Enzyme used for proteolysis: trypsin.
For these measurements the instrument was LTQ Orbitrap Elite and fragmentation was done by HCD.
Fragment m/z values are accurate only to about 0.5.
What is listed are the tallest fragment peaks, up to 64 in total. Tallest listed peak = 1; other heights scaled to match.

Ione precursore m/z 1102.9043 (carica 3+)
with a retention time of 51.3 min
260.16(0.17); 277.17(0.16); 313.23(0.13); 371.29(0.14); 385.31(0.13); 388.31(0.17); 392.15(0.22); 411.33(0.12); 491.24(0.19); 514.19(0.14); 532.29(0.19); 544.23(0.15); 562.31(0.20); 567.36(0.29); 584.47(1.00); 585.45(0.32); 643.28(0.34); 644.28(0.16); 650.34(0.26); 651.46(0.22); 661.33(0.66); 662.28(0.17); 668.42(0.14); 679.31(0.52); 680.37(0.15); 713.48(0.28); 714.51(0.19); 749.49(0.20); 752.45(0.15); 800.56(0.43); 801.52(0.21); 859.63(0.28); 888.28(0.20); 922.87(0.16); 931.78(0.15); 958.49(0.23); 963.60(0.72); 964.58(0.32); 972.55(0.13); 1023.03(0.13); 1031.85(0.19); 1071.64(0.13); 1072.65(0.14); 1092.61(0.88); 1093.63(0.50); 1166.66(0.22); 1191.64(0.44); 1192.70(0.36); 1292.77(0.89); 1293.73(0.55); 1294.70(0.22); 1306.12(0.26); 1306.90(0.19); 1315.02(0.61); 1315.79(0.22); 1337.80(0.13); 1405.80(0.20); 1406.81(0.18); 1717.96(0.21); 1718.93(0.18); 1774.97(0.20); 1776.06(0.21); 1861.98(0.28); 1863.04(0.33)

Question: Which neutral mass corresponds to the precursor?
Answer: First m/z − 1.00728, then × 3: 3305.691 Da.

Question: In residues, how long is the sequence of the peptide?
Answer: Peptide length = 31 residues.

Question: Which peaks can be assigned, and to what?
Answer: {"y2": 260.16, "y3": 388.31, "y5": 584.47, "y6": 713.48, "y7": 800.56, "y8": 963.60, "y9": 1092.61, "y10": 1191.64, "y11": 1292.77, "y12": 1405.80, "y15": 1717.96, "y15++": 859.63, "y16": 1774.97, "y16++": 888.28, "y17": 1861.98, "y17++": 931.78, "y19++": 1031.85, "y25++": 1315.02, "b2": 277.17, "b3": 392.15, "b6": 679.31, "y3-NH3": 371.29, "y5-NH3": 567.36, "b5-H2O": 562.31, "b6-H2O": 661.33, "b9-H2O": 958.49, "b10-H2O": 1071.64, "y5 isotope": 585.45, "b6-H2O isotope": 662.28, "b6 isotope": 680.37, "y7 isotope": 801.52, "y8 isotope": 964.58, "y9 isotope": 1093.63, "y10 isotope": 1192.70, "y11 isotope": 1293.73, "y12 isotope": 1406.81, "y15 isotope": 1718.93, "y16 isotope": 1776.06, "y17 isotope": 1863.04}

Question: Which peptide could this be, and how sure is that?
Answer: {"FEDSTVPTVLGVTVSGPNTLTVEYSEPVQLK": "99%"}

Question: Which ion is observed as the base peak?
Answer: Peak at m/z 584.47, assigned y5: the last 5 residues (PVQLK), charge 1+.

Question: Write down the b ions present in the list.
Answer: b2, b3 and b6.

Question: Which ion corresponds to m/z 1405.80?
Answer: That peak, m/z 1405.80, is y12: the last 12 residues (LTVEYSEPVQLK), charge 1+.